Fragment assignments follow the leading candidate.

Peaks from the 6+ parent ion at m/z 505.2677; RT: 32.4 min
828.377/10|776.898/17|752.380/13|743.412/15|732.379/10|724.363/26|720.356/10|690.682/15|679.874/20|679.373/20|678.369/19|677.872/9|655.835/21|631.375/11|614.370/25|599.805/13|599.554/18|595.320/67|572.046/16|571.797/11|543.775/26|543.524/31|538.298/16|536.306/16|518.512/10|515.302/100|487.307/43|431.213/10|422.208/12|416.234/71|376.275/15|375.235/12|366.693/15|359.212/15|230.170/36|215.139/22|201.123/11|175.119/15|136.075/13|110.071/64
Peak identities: 175.119 [y1 +R], 375.235 [y3 +IS], 538.298 [y4 +Y], 595.320 [y5 +G], 732.379 [y6 +H], 366.693 [y6++], 431.213 [y7++ +E], 828.377 [y13++], 690.682 [y15+++ +GK(+229.16)], 724.363 [y16+++ +T], 359.212 [b1 +(+229.16)-E], 416.234 [b2 +G], 515.302 [b3 +V], 614.370 [b4 +V], 743.412 [b5 +E], 422.208 [y7-H2O++], 487.307 [a3], 201.123 [int. IS], 215.139 [int. IT], 110.071 [Imm-H], 136.075 [Imm-Y], 230.170 [tag ion]
ID: (+229.16)-EGVVEITGK(+229.16)HEERQDEHGYISR
Conf.: 99%
Lower-ranked matches: none close
PTMs: a TMT 6/10/11-plex tag on the N-terminus and a TMT 6/10/11-plex tag on K9
Calculated mass: 3025.5623 Da
Matched intensity: 68%
Bonds covered: 14 of 21
Protein match: Heat shock protein beta-1 (Hspb1, P14602)
Species: Mus musculus
Measured neutral mass: 3025.563 Da
Stretches of unproven order: G8-K9, H10-D15, I20-S21

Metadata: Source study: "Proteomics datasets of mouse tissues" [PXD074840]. Species sampled: Mus musculus. Experimental condition: strain: C57BL/6N; sex: male and female mixed in TMT set. Cleaved with trypsin. Fragment spectra were generated by HCD and measured on Orbitrap Exploris 240.